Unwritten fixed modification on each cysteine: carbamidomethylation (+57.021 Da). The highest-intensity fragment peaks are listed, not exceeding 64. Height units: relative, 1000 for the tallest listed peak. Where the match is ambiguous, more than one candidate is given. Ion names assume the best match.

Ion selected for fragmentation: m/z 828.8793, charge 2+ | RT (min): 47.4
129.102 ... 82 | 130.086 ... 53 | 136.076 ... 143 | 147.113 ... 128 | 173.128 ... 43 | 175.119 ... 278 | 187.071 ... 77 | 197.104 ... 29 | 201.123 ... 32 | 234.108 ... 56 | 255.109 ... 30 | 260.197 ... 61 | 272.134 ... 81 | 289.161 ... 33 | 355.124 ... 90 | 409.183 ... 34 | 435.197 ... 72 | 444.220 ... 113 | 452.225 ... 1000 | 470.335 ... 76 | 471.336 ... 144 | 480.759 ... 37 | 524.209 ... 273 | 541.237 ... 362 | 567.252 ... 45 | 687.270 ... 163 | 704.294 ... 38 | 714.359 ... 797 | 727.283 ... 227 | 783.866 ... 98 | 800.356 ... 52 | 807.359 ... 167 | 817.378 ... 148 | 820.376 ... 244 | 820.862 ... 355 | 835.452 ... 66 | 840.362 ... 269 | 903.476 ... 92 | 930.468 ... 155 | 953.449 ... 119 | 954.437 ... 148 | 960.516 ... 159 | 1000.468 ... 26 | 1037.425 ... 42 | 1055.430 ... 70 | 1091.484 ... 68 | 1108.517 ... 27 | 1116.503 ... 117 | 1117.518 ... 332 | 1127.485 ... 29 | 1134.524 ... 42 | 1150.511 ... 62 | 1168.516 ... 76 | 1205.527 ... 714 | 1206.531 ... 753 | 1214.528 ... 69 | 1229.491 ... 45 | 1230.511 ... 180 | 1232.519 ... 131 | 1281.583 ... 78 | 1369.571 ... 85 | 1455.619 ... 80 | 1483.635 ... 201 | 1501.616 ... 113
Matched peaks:
175.12,y1
289.16,y2
452.23,y3
567.25,y4
727.28,y5
840.36,y6
953.45,y7
1116.50,y8
541.24,b5
704.29,b6
817.38,b7
930.47,b8
1205.53,b10
272.13,y2-NH3
435.20,y3-NH3
1214.53,y9-NH3
409.18,b4-NH3
524.21,b5-NH3
687.27,b6-NH3
800.36,b7-NH3
136.08,imm(Y)
1206.53,b10 isotope
Peptide: (pyro)-QTGRDYLLCDYNR
Probability correct: 99%
Mods: cyclisation to pyroglutamate on the N-terminus; Molecular formula: C70H105N21O24S; Error: +4.7 ppm; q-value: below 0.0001; Protein match: F-actin-capping protein subunit beta (SMACR_05175, A0A8S8ZTX3); Taxon: Sordaria macrospora; Observed mass: 1655.744 Da; Residues the ladder does not order: Q1-D5

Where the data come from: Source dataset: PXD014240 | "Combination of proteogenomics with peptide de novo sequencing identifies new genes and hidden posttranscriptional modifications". In terms of species, the sample is from Sordaria macrospora. Experimental condition: strain: R19027 (wild type); genotype: wild type; genome: PRJNA391581; material: mycelium; time: 7 days; medium: BMM liquid medium; method: trypsin digestion, pH 8. The protease here was trypsin.